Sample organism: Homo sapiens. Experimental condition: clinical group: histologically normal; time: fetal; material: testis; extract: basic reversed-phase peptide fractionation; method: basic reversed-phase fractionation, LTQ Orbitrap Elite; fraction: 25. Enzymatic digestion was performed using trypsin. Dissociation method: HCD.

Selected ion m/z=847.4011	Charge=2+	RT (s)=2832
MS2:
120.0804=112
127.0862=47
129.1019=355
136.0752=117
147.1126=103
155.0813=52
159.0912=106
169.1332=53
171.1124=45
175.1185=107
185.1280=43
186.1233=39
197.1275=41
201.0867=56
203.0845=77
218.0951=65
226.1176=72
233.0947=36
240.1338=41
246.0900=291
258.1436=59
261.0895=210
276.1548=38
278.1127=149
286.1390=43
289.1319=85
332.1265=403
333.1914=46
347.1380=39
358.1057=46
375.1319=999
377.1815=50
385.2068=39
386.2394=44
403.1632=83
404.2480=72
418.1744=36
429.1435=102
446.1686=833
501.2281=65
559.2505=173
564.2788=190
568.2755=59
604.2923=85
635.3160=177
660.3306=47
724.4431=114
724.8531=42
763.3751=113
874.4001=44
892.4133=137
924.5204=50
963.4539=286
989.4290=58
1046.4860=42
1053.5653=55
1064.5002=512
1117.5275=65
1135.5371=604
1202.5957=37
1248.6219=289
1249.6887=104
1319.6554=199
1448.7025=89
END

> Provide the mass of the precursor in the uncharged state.
1692.788 Da, which is the difference m/z − 1.00728 multiplied by 2.

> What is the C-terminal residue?
That is lysine (K).

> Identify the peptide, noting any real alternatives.
(carb)-AMEALATAEQAC(cam)KEK
ID confidence: 0.99

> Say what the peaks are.
y1-H2O at 129.1019, y1 at 147.1126, int. AL at 185.1280, int. EA at 201.0867, a2 at 218.0951, int. ME-CO at 233.0947, b2 at 246.0900, y2-H2O at 258.1436, int. ME at 261.0895, y2 at 276.1548, int. C(cam)K at 289.1319, int. MEA at 332.1265, a3 at 347.1380, b3 at 375.1319, int. EALA at 385.2068, y3-H2O at 386.2394, y3 at 404.2480, a4 at 418.1744, b4 at 446.1686, b5 at 559.2505, y4 at 564.2788, y10^2 at 568.2755, y5 at 635.3160, y12^2 at 660.3306, y13^2 at 724.8531, y6 at 763.3751, y7-H2O at 874.4001, y7 at 892.4133, y8 at 963.4539, y9-H2O at 1046.4860, y9 at 1064.5002, y10-H2O at 1117.5275, y10 at 1135.5371, y11 at 1248.6219, y12 at 1319.6554, y13 at 1448.7025

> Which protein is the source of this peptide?
Ribosome-binding protein 1 (RRBP1, Q9P2E9), residues 1027 to 1041.

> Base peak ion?
The peak at m/z 375.1319 is assigned to b3, which represents the first 3 residues (AME), charge 1+.